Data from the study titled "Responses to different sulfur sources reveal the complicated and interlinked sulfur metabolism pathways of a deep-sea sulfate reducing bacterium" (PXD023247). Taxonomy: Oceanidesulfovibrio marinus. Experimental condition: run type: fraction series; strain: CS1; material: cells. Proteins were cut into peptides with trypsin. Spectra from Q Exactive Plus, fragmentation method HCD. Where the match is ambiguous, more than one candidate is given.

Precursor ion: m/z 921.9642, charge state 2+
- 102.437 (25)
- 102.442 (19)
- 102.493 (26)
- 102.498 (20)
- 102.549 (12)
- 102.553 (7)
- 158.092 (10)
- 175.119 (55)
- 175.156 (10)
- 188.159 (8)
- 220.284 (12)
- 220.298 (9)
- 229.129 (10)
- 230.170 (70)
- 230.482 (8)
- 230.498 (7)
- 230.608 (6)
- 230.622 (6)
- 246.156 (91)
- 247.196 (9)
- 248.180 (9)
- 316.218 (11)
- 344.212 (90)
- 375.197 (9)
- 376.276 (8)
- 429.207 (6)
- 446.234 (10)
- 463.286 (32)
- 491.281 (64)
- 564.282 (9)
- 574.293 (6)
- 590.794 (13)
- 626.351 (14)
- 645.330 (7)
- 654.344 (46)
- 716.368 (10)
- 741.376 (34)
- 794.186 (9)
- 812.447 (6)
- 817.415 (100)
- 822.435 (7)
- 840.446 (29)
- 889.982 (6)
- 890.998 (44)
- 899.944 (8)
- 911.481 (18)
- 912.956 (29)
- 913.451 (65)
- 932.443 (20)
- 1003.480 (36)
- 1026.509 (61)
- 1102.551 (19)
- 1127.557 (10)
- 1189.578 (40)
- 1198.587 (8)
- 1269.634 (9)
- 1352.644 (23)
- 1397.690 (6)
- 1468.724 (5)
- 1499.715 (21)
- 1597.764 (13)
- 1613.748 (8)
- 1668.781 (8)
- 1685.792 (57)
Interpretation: [TMT6plex]-NFYSVADTAAQAEAR [very high, 99%]
Modified residues: a TMT 6/10/11-plex tag on the N-terminus; Precursor error: +1.5 ppm; Observed mass: 1841.914 Da; Stretches of unproven order: none
Peaks accounted for:
- 102.437 (25) "none"
- 102.442 (19) "none"
- 102.493 (26) "none"
- 102.498 (20) "none"
- 102.549 (12) "none"
- 102.553 (7) "none"
- 158.092 (10) "y1-17"
- 175.119 (55) "y1"
- 175.156 (10) "none"
- 188.159 (8) "none"
- 220.284 (12) "none"
- 220.298 (9) "none"
- 229.129 (10) "y2-17"
- 230.170 (70) "cleaved tag"
- 230.482 (8) "none"
- 230.498 (7) "none"
- 230.608 (6) "none"
- 230.622 (6) "none"
- 246.156 (91) "y2"
- 247.196 (9) "none"
- 248.180 (9) "none"
- 316.218 (11) "a1"
- 344.212 (90) "b1"
- 375.197 (9) "y3"
- 376.276 (8) "none"
- 429.207 (6) "y4-17"
- 446.234 (10) "y4"
- 463.286 (32) "a2"
- 491.281 (64) "b2"
- 564.282 (9) "none"
- 574.293 (6) "y5"
- 590.794 (13) "none"
- 626.351 (14) "a3"
- 645.330 (7) "y6"
- 654.344 (46) "b3"
- 716.368 (10) "y7"
- 741.376 (34) "b4"
- 794.186 (9) "none"
- 812.447 (6) "a5"
- 817.415 (100) "y8"
- 822.435 (7) "b5-18"
- 840.446 (29) "b5"
- 889.982 (6) "none"
- 890.998 (44) "none"
- 899.944 (8) "none"
- 911.481 (18) "b6"
- 912.956 (29) "prec-18^2"
- 913.451 (65) "prec-17^2"
- 932.443 (20) "y9"
- 1003.480 (36) "y10"
- 1026.509 (61) "b7"
- 1102.551 (19) "y11"
- 1127.557 (10) "b8"
- 1189.578 (40) "y12"
- 1198.587 (8) "b9"
- 1269.634 (9) "b10"
- 1352.644 (23) "y13"
- 1397.690 (6) "b11"
- 1468.724 (5) "b12"
- 1499.715 (21) "y14"
- 1597.764 (13) "b13"
- 1613.748 (8) "none"
- 1668.781 (8) "none"
- 1685.792 (57) "none"